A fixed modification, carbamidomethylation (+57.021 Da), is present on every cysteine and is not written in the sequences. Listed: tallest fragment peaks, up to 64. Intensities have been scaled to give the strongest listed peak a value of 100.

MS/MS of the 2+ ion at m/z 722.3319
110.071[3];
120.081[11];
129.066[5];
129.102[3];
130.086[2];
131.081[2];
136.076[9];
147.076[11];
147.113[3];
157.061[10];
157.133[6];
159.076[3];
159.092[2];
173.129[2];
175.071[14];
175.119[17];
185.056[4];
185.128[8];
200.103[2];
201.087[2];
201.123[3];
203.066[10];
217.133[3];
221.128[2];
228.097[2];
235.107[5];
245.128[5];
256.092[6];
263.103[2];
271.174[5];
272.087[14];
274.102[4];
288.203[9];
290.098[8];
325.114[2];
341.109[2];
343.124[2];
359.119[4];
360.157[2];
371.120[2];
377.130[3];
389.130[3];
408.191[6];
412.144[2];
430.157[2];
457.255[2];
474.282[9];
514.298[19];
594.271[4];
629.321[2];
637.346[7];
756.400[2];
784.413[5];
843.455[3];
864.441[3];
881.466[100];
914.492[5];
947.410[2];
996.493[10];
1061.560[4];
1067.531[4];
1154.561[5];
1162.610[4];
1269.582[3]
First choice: SSDSADPFYWIR, 0.99
Calculated monoisotopic mass: 1442.6466 Da; Matched intensity: 76%; Bonds covered: 10 of 11; Peptide ends: one end was not made by the enzyme
Annotation:
110.071[3] unassigned;
120.081[11] imm. F;
129.066[5] unassigned;
129.102[3] unassigned;
130.086[2] unassigned;
131.081[2] internal SA-CO;
136.076[9] imm. Y;
147.076[11] a2;
147.113[3] unassigned;
157.061[10] b2-H2O;
157.133[6] unassigned;
159.076[3] internal SA;
159.092[2] imm. W;
173.129[2] unassigned;
175.071[14] b2;
175.119[17] y1;
185.056[4] internal SD-H2O;
185.128[8] unassigned;
200.103[2] unassigned;
201.087[2] unassigned;
201.123[3] unassigned;
203.066[10] internal SD;
217.133[3] internal PF-CO;
221.128[2] unassigned;
228.097[2] unassigned;
235.107[5] unassigned;
245.128[5] internal PF;
256.092[6] internal DSA-H2O;
263.103[2] unassigned;
271.174[5] y2-NH3;
272.087[14] b3-H2O;
274.102[4] internal DSA;
288.203[9] y2;
290.098[8] b3;
325.114[2] unassigned;
341.109[2] unassigned;
343.124[2] unassigned;
359.119[4] b4-H2O;
360.157[2] internal DPF;
371.120[2] unassigned;
377.130[3] b4;
389.130[3] internal DSAD;
408.191[6] internal PFY;
412.144[2] unassigned;
430.157[2] b5-H2O;
457.255[2] y3-NH3;
474.282[9] y3;
514.298[19] unassigned;
594.271[4] internal PFYW;
629.321[2] unassigned;
637.346[7] y4;
756.400[2] unassigned;
784.413[5] y5;
843.455[3] unassigned;
864.441[3] y6-NH3;
881.466[100] y6;
914.492[5] unassigned;
947.410[2] unassigned;
996.493[10] y7;
1061.560[4] unassigned;
1067.531[4] y8;
1154.561[5] y9;
1162.610[4] unassigned;
1269.582[3] y10

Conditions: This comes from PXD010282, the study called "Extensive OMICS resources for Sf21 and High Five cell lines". Organisms in this study: Spodoptera frugiperda and Trichoplusia ni. The digestion used trypsin. Fragment m/z values are singly charged equivalents where a charge could be assigned, and as recorded otherwise.